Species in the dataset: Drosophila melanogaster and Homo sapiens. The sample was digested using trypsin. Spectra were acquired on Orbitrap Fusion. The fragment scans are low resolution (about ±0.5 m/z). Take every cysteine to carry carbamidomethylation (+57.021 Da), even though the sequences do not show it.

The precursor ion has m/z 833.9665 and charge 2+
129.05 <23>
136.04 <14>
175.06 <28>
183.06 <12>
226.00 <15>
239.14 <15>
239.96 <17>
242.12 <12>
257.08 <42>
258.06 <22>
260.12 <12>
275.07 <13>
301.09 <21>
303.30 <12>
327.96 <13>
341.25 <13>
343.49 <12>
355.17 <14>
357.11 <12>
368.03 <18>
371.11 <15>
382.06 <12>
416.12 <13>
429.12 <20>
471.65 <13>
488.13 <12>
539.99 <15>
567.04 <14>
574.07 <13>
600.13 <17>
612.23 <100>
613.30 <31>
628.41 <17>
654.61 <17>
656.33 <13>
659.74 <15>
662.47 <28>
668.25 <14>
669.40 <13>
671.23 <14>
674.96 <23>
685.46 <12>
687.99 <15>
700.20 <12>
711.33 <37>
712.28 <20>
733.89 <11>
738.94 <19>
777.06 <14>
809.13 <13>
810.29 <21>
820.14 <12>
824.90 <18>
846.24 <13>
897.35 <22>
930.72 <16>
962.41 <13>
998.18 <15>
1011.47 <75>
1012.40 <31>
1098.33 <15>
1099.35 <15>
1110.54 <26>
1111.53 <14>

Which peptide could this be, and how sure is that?
TAQQQVNSVVPVAGIR
Confidence: 99%

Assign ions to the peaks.
  612.23 y6
  1011.47 y10
  711.33 y7
  1012.40 y10 13C
  613.30 y6 13C
  175.06 y1
  1110.54 y11
  897.35 y9
  301.09 b3
  810.29 y8
  429.12 b4
  712.28 y7 13C
  824.90 parent-H2O++
  1111.53 y11 13C
  416.12 y4
  656.33 b6

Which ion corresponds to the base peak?
It is y6 at m/z 612.23: the last 6 residues (PVAGIR), charge 1+.

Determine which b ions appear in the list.
b3, b4 and b6.

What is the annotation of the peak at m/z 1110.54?
The ion y11 gives the peak at m/z 1110.54; it corresponds to the last 11 residues (VNSVVPVAGIR), charge 1+.

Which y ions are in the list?
y1, y4, y6, y7, y8, y9, y10 and y11.